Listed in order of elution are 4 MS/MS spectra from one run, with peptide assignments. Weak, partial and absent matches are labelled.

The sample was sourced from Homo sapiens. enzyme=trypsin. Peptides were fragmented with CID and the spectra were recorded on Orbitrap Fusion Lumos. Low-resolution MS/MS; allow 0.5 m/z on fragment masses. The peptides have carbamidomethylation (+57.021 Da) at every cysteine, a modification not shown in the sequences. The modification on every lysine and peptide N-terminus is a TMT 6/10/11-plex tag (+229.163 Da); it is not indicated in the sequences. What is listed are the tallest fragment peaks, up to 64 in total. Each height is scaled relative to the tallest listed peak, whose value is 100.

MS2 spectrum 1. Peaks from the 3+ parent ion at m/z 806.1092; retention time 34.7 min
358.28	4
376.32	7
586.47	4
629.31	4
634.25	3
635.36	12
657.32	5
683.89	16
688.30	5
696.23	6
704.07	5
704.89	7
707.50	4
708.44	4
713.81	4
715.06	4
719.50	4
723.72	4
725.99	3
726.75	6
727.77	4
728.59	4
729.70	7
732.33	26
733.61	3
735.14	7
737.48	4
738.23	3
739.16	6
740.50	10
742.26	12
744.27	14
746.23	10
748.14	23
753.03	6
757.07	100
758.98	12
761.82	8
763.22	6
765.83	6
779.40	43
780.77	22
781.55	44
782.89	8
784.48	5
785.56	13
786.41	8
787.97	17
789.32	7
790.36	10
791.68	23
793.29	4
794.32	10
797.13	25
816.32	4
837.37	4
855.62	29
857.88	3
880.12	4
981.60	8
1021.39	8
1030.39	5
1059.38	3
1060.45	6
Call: SAPTAPTPPPPPPPAT[+79.9663]PRK selected as M+1
Certainty: strong, 95%
Next best: none
Modified residues: phosphorylation on T16 | Species: Homo sapiens | Measured neutral mass: 2415.306 Da (M+1 peak)
Peaks accounted for: 855.62 -> b7, 732.33 -> y11(2+) or y12-H3PO4(2+), 780.77 -> y12(2+), 683.89 -> y10(2+), 758.98 -> b14-H2O(2+), 635.36 -> y9(2+), 376.32 -> y1, 657.32 -> b5, 880.12 -> y14(2+), 358.28 -> y1-H2O

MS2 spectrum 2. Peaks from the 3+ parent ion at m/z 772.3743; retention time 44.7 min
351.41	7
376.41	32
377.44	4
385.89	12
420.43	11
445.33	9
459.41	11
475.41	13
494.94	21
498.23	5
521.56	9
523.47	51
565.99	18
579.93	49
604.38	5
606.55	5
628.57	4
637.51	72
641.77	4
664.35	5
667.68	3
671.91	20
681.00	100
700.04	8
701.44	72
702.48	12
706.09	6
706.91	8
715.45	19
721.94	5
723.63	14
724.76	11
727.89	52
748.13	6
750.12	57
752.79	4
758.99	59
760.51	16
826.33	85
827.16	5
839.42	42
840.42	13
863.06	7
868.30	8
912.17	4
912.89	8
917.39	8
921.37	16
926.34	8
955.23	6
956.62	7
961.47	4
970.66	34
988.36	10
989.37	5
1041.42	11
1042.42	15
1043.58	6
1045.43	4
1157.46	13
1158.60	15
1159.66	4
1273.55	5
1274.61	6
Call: MHGGTGFAGIDSSS[+79.9663]PEVK
Certainty: moderate, 80%
Next best: MHGGTGFAGIDSS[+79.9663]SPEVK - very weak, 15%
Species: Homo sapiens | Measured neutral mass: 2314.101 Da
Peaks accounted for (best match): 681.00 -> b12(2+), 637.51 -> b11(2+), 701.44 -> y4, 758.99 -> b14-H3PO4(2+), 523.47 -> b9(2+), 579.93 -> b10(2+), 970.66 -> b17(2+), 376.41 -> y1, 494.94 -> b8(2+), 671.91 -> b12-H2O(2+), 715.45 -> b13-H2O(2+), 921.37 -> b17-H3PO4(2+) or b16(2+), 1158.60 -> b10, 1042.42 -> y7, 475.41 -> y2, 1157.46 -> y8, 702.48 -> y4 M+1, 385.89 -> b6(2+) or y5-H3PO4(2+), 459.41 -> b7(2+), 988.36 -> b8, 917.39 -> b7, 700.04 -> y11(2+), 868.30 -> y5, 351.41 -> y4(2+), 1043.58 -> y7 M+1, 498.23 -> b2, 604.38 -> y3, 1273.55 -> b11, 664.35 -> y10(2+), 989.37 -> b8 M+1, 1045.43 -> b9, 377.44 -> y1 M+1, 961.47 -> b17-H2O(2+), 1159.66 -> b10 M+1

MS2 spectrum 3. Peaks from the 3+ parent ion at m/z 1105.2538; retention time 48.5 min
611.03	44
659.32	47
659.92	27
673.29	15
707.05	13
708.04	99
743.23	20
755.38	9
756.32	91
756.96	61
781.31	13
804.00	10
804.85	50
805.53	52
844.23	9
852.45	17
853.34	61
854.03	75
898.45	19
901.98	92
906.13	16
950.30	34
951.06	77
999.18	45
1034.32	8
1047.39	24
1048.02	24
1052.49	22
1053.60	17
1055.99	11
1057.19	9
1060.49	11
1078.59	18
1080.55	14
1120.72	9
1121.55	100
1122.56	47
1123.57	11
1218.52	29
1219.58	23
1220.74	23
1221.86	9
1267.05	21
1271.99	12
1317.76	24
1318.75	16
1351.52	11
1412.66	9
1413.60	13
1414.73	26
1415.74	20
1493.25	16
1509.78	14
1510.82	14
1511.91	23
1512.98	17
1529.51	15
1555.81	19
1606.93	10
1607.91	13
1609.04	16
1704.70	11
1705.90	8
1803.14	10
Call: VISHDRDS[+79.9663]PPPPPPPPPPPQPQPSLK selected as M+1
Certainty: strong, 95%
Next best: none
Modified residues: phosphorylation on S8 | Species: Homo sapiens | Measured neutral mass: 3312.740 Da (M+1 peak)
Peaks accounted for: 1121.55 -> b8-H3PO4, 756.32 -> b11(2+) or y12(2+), 853.34 -> b13(2+) or y14(2+), 804.85 -> y13(2+) or b12(2+), 1122.56 -> b8-H3PO4 M+1, 999.18 -> y17(2+), 611.03 -> y9(2+), 950.30 -> b15(2+) or y16(2+), 1414.73 -> y11, 1317.76 -> y10, 1048.02 -> y18(2+), 1220.74 -> y9, 1511.91 -> y12, 1052.49 -> b7, 1267.05 -> y21(2+), 1415.74 -> y11 M+1, 898.45 -> y6, 1512.98 -> y12 M+1, 1053.60 -> b7 M+1, 852.45 -> b14-H3PO4(2+), 1609.04 -> y13, 1318.75 -> y10 M+1, 1493.25 -> y25(2+), 1509.78 -> b12-H3PO4, 781.31 -> b5, 1413.60 -> b10, 707.05 -> b11-H3PO4(2+), 1607.91 -> b12, 1704.70 -> b13, 804.00 -> b13-H3PO4(2+), 1803.14 -> y15, 1606.93 -> b13-H3PO4, 755.38 -> b12-H3PO4(2+), 1221.86 -> y9 M+1, 1412.66 -> b24(2+) or b11-H3PO4

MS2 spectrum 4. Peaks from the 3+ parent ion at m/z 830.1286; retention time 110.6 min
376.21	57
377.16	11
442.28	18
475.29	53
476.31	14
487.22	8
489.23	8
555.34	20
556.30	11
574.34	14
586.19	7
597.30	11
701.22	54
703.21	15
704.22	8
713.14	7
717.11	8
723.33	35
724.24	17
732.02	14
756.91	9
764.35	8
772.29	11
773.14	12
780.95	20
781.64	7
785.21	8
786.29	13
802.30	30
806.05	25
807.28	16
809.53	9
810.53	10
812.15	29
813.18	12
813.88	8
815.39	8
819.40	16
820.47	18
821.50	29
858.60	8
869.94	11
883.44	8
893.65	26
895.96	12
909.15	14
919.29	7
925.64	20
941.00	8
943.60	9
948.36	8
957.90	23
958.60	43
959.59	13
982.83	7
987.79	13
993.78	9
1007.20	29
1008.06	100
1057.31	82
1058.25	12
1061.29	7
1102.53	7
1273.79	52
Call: LVLPAPQIS[+79.9663]DAELQ[+0.9840]EVVK
Certainty: weak, 60%
Next best: LVLPAPQ[+0.9840]IS[+79.9663]DAELQEVVK - very weak, 25%
Species: Homo sapiens | Measured neutral mass: 2487.364 Da
Peaks accounted for (best match): 1057.31 -> b17(2+), 376.21 -> y1, 475.29 -> y2, 723.33 -> b12-H3PO4(2+) or b5, 893.65 -> b14(2+), 957.90 -> b15(2+), 555.34 -> b3, 820.47 -> b6, 442.28 -> b2, 574.34 -> y3, 909.15 -> b15-H3PO4(2+), 476.31 -> y2 M+1, 869.94 -> y14-H3PO4(2+), 377.16 -> y1 M+1, 772.29 -> b12(2+), 883.44 -> y13(2+), 815.39 -> y5-NH3, 919.29 -> y14(2+)